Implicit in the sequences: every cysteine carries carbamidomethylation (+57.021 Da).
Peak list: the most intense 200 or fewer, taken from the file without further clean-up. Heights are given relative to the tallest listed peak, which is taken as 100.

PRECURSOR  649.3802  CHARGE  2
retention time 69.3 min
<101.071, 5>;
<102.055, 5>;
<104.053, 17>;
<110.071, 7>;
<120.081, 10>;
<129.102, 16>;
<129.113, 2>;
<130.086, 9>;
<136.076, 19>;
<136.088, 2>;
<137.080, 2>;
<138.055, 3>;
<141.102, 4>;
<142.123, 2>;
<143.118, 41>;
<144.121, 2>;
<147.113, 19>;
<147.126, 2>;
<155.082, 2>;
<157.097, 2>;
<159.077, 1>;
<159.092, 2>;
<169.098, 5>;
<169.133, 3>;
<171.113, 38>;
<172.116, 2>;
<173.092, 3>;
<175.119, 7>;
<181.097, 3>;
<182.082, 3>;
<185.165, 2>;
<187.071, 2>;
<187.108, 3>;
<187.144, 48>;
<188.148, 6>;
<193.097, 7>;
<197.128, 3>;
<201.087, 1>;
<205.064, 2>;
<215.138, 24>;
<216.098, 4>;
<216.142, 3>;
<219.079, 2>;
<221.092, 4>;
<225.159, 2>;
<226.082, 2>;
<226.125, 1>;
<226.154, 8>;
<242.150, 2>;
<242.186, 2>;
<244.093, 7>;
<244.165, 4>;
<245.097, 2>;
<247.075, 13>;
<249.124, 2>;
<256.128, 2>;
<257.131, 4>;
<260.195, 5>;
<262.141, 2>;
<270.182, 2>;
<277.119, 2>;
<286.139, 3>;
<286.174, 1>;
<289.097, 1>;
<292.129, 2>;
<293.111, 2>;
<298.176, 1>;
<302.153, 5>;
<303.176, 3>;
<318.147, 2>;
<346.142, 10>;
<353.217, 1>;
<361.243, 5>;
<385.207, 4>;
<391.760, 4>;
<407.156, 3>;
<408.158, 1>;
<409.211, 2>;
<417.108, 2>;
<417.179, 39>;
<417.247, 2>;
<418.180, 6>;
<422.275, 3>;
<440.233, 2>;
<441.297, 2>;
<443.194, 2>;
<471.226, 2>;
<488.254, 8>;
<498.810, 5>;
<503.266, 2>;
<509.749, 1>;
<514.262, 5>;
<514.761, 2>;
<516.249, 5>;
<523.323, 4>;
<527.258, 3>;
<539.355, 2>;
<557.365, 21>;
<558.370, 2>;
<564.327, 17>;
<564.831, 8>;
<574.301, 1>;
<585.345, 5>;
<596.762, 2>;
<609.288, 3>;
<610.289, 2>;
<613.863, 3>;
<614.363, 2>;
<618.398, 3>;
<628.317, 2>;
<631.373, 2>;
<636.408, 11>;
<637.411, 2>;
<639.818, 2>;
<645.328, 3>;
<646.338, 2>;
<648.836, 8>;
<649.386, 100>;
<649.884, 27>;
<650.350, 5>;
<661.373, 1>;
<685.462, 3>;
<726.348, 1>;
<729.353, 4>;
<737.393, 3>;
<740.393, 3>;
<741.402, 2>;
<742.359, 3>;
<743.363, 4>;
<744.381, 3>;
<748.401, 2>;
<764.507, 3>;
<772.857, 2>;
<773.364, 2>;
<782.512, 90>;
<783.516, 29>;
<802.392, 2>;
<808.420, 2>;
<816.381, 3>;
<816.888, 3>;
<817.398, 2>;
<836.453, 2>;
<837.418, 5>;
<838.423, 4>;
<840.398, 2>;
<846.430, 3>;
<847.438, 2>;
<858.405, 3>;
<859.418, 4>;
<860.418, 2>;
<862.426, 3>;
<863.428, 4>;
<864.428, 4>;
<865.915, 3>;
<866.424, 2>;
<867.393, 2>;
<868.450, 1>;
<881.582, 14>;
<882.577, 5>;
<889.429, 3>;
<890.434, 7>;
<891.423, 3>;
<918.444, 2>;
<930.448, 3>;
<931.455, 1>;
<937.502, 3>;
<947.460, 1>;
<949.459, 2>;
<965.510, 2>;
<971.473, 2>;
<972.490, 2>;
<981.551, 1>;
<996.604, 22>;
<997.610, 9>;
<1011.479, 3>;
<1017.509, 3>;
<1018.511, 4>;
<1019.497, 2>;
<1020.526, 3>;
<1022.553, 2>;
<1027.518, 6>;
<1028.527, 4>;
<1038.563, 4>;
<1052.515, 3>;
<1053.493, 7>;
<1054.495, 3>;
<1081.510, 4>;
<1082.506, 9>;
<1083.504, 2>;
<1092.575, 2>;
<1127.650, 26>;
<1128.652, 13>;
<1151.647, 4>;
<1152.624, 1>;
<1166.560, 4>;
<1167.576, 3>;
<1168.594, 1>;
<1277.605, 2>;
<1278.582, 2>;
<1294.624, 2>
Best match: AVMDVPKPVTLK
Probability: 99%
Elemental formula: C59H104N14O16S; Explained intensity: 54%; Bonds covered: 10 of 11; Order taken from the database: P8-V9
Matched peaks:
104.053 imm(M)
129.102 y1-H2O
130.086 y1-NH3
143.118 a2
144.121 a2 isotope
147.113 y1
169.133 internal-VP-CO
171.113 b2
172.116 b2 isotope
187.144 internal-TL-CO
188.148 internal-TL-CO isotope
197.128 internal-VP
215.138 internal-TL
216.142 internal-TL isotope
219.079 internal-MD-CO
226.154 internal-PK
242.186 y2-H2O
247.075 internal-MD
260.195 y2
298.176 internal-PVT
302.153 b3
346.142 internal-VMD
361.243 y3
391.760 y7 2+
417.179 b4
418.180 b4 isotope
422.275 internal-VPKP
441.297 y8 2+
443.194 internal-MDVP
488.254 a5
498.810 y9 2+
516.249 b5
523.323 internal-PKPVT
539.355 y5-H2O
557.365 y5
558.370 y5 isotope
564.327 y10 2+
564.831 y10 2+ isotope
613.863 y11 2+
614.363 y11 2+ isotope
636.408 internal-PKPVTL
637.411 internal-PKPVTL isotope
685.462 y6
764.507 y7-H2O
782.512 y7
783.516 y7 isotope
881.582 y8
996.604 y9
997.610 y9 isotope
1038.563 b10
1127.650 y10
1128.652 y10 isotope
1151.647 b11

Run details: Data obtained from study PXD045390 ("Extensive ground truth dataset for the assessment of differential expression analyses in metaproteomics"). Proteolysis was carried out with trypsin. The mass spectrometer used was Orbitrap Exploris 480, with HCD as the fragmentation method.